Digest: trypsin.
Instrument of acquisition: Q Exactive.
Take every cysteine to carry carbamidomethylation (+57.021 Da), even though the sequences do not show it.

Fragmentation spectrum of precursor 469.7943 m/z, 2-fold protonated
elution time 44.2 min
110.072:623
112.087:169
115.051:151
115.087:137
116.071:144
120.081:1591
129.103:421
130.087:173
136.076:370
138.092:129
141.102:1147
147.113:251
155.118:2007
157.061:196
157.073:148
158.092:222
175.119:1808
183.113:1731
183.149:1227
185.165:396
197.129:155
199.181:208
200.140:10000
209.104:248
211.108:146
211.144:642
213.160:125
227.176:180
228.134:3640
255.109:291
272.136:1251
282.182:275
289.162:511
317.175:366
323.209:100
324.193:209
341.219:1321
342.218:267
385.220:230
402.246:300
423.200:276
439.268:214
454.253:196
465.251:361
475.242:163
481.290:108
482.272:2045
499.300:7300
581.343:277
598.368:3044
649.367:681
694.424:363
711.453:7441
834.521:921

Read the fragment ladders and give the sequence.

The precursor has m/z 469.7943 and charge 2+, which gives a neutral mass of 937.574 Da.

y ladder, read from the C-terminal end, beginning with water plus a proton (19.018):
y1 175.119: +156.101 = R
y2 289.162: +114.043 = N
y3 402.246: +113.084 = L/I
y4 499.300: +97.054 = P
y5 598.368: +99.068 = V
y6 711.453: +113.085 = L/I
MH+ exceeds the last y ion by 227.13, corresponding to a gap (could be A + R, or L/I + N, or Q + V, in either order)

From a start of one proton (1.007), the b ions read from the N-terminal end:
b2 228.134: +227.127 = a gap (could be A + R, or L/I + N, or Q + V, in either order)
b3 341.219: +113.085 = L/I

So far the sequence reads {227.127}LVPLNR, with masses in place of the unread parts. L stands for leucine or isoleucine, which have the same mass.

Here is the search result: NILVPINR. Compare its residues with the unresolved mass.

227.127: NI, 227.127 by calculation
The whole peptide comes to 937.571 Da, against 937.574 measured.

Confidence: 0.99
Peak identities:
200.14: a2+
711.45: y6+
499.30: y4+
228.13: b2+
598.37: y5+
482.27: y4-NH3+
175.12: y1+
341.22: b3+
272.14: y2-NH3+
183.15: int PI-CO
211.14: int PI
289.16: y2+
185.17: int LV-CO
694.42: y6-NH3+
402.25: y3+
581.34: y5-NH3+
385.22: y3-NH3+
158.09: y1-NH3+
324.19: b3-NH3+
199.18: int IL-CO
227.18: int IL
112.09: immonium R-NH3
197.13: int VP
211.11: b2-NH3+
213.16: int LV
481.29: y4-H2O+
323.21: b3-H2O+